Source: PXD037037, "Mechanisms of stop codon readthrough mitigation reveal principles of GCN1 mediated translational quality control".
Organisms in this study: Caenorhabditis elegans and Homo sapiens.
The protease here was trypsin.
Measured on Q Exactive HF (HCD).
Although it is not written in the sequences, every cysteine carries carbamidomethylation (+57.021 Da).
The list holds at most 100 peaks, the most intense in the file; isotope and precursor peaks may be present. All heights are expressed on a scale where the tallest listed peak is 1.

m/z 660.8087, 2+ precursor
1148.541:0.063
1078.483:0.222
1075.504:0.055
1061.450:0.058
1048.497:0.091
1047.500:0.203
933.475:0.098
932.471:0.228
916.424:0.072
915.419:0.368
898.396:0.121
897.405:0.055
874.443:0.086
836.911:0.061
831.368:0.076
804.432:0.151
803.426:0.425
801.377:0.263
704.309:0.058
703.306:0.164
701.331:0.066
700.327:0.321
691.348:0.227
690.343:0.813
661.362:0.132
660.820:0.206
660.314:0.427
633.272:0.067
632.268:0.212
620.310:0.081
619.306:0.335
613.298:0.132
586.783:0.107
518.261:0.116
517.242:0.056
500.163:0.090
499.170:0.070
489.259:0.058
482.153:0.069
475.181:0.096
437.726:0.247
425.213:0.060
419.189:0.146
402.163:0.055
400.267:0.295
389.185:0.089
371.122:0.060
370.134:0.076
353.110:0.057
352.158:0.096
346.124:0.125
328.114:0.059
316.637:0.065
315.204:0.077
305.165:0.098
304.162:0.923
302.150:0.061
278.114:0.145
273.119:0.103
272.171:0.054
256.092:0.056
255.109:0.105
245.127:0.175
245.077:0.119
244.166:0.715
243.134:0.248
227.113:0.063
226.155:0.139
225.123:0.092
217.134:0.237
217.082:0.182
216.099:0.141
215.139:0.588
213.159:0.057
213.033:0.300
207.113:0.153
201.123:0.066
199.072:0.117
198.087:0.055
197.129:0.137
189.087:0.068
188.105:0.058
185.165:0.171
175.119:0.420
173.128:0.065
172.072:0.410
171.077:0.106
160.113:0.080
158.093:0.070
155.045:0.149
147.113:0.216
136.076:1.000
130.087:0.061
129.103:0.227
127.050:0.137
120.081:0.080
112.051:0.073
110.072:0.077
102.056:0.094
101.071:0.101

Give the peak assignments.
175.12 = y1 +R, 425.21 = y3 +SY, 613.30 = y5 +ST, 700.33 = y6 +S, 801.38 = y7 +T, 915.42 = y8 +N, 1078.48 = y9 +Y, 243.13 = b2 +EL, 158.09 = y1-NH3, 897.41 = y8-H2O, 898.40 = y8-NH3, 1061.45 = y9-NH3, 225.12 = b2-H2O, 102.06 = a1, 215.14 = a2, 136.08 = imm Y, 701.33 = y6 M+1, 916.42 = y8 M+1

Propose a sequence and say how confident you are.
ELYNTSSTSYR
Conf.: near certain
Further peaks fit a co-eluting peptide: GNTDEIATVDER, 2+, precursor 660.31. Ions: 172.07 = b2, 273.12 = b3, 304.16 = y2, 419.19 = y3, 518.26 = y4, 619.31 = y5, 690.34 = y6, 803.43 = y7, 932.47 = y8, 1047.50 = y9, 1148.54 = y10